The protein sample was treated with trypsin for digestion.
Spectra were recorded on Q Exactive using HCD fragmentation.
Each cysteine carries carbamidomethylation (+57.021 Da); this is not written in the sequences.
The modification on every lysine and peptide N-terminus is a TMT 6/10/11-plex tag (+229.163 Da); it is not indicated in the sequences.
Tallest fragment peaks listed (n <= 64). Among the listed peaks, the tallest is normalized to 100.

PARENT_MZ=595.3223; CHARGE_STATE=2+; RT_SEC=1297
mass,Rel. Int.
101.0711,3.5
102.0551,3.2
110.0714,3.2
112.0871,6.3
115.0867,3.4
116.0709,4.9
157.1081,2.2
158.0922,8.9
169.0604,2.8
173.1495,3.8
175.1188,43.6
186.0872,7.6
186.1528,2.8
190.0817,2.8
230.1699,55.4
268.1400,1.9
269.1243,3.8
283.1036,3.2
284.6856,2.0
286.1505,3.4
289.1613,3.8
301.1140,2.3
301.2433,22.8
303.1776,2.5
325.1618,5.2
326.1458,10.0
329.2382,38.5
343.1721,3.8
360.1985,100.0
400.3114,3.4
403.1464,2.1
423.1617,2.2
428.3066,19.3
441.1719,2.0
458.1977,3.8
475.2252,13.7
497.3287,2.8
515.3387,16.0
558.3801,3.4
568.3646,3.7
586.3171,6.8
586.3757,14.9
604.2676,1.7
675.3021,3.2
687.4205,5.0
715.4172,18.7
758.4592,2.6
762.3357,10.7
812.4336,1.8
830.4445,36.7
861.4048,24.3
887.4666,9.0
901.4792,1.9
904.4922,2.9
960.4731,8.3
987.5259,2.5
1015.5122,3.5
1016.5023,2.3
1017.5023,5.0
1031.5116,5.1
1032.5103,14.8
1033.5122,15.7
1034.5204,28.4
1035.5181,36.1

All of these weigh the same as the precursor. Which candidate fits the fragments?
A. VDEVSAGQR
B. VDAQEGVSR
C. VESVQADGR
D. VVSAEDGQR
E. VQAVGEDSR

D
Matching b and y ions: 8 for A, 4 for B, 4 for C, 15 for D and 4 for E.

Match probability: 99%
Fragment matches: 101.07 -> Q immonium | 102.06 -> E immonium | 112.09 -> R-NH3 immonium | 157.11 -> y1-H2O | 158.09 -> y1-NH3 | 175.12 -> y1 | 186.09 -> internal-GQ | 230.17 -> cleaved tag | 286.15 -> y2-NH3 | 301.11 -> internal-DGQ | 301.24 -> a1 | 303.18 -> y2 | 329.24 -> b1 | 343.17 -> y3-NH3 | 360.20 -> y3 | 400.31 -> a2 | 403.15 -> internal-SAED | 428.31 -> b2 | 458.20 -> y4-NH3 | 475.23 -> y4 | 497.33 -> b3-H2O | 515.34 -> b3 | 558.38 -> a4 | 568.36 -> b4-H2O | 586.32 -> p-H2O^2 | 586.38 -> b4 | 604.27 -> y5 | 675.30 -> y6 | 687.42 -> a5 | 715.42 -> b5 | 762.34 -> y7 | 812.43 -> b6-H2O | 830.44 -> b6 | 861.40 -> y8 | 887.47 -> b7